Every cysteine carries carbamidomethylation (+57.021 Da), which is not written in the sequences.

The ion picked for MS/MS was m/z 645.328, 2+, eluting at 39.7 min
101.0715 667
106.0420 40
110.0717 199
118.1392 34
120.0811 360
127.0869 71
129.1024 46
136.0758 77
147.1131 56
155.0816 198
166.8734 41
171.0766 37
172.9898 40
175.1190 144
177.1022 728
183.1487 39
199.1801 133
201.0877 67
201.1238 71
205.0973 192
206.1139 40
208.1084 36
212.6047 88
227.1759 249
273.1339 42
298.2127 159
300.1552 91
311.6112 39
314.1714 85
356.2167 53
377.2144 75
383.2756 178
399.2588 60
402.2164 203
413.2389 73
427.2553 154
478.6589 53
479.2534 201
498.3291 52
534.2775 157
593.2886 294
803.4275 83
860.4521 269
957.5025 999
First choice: GFQPGPITDTTR, 0.99
Modifications: none
Molecular formula: C56H88N16O19
Calculated monoisotopic mass: 1288.6412 Da
Intensity explained: 67%
Protein: LEM domain-containing protein 2 (LEMD2, Q8NC56)
Protein positions: 17-28
Organism: Homo sapiens
Neutral mass: 1288.641 Da
Stretches of unproven order: G1-F2, P6-I7, T8-D9
Fragment matches: 175.1190 y1 | 377.2144 y3 | 593.2886 y5 | 803.4275 y7 | 402.2164 y7++ | 860.4521 y8 | 957.5025 y9 | 479.2534 y9++ | 205.0973 b2 | 534.2775 y10-H2O++ | 177.1022 a2 | 127.0869 internal PG-CO | 155.0816 internal PG | 101.0715 immonium Q | 120.0811 immonium F

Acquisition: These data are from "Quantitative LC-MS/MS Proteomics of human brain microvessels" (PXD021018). This sample is of Homo sapiens origin. Experimental condition: material: brain microvessels; extract: tryptic peptides (FASP). Protease for the digest: trypsin. Fragment spectra were generated by HCD and measured on Q Exactive HF.